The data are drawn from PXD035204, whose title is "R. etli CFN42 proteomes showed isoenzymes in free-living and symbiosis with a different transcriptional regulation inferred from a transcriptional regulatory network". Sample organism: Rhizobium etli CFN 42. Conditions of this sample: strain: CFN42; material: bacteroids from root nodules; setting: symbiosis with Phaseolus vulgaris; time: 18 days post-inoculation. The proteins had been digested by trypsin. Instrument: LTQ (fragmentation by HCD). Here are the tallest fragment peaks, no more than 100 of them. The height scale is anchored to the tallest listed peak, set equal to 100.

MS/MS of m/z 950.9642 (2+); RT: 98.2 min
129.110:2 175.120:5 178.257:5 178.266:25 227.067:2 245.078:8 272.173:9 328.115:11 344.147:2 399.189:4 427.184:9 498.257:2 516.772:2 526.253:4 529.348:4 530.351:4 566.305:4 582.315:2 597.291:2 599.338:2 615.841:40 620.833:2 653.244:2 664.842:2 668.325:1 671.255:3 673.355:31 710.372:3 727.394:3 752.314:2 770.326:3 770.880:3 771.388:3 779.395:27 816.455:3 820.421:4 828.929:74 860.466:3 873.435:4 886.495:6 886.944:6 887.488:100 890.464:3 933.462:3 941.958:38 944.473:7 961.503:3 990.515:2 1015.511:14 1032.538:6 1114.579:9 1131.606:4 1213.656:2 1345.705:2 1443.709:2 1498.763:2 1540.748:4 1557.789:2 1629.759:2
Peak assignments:
175.120 → y1
227.067 → b2-H2O
245.078 → b2
272.173 → y2
328.115 → int. PDD
344.147 → b3
427.184 → int. DVPD
516.772 → y9 2+
526.253 → int. PDDVV
566.305 → y10 2+
582.315 → y5-NH3
597.291 → int. PDDVVA
599.338 → y5
615.841 → y11 2+
653.244 → b6-H2O
664.842 → y12-NH3 2+
671.255 → b6
673.355 → y12 2+
710.372 → y6-NH3
727.394 → y6
752.314 → b7-H2O
770.326 → b7
770.880 → y14-NH3 2+
771.388 → y14-NH3 2+ 13C
779.395 → y14 2+
820.421 → y15-NH3 2+
828.929 → y15 2+
873.435 → y7-NH3
890.464 → y7
941.958 → precursor-H2O 2+
944.473 → y8-NH3
961.503 → y8
1015.511 → y9-NH3
1032.538 → y9
1114.579 → y10-NH3
1131.606 → y10
1213.656 → y11-NH3
1345.705 → y12
1443.709 → y13-NH3
1540.748 → y14-NH3
1557.789 → y14
1629.759 → b15
Peptide: EDVPDDVVAAYQGNRPR - 99%
Modifications: none
Molecular formula: C80H125N25O29
Calculated monoisotopic mass: 1899.9075 Da
Precursor mass error: +3.3 ppm
Matched intensity: 68%
Bonds covered: 12 of 16
Source protein: Malate dehydrogenase (Oxaloacetate-decarboxylating) protein (tme, Q2KD75)
Species: Rhizobium etli
Precursor neutral mass: 1899.914 Da
Order not fixed by the main ion series: E1-D2, P4-D5, G13-R15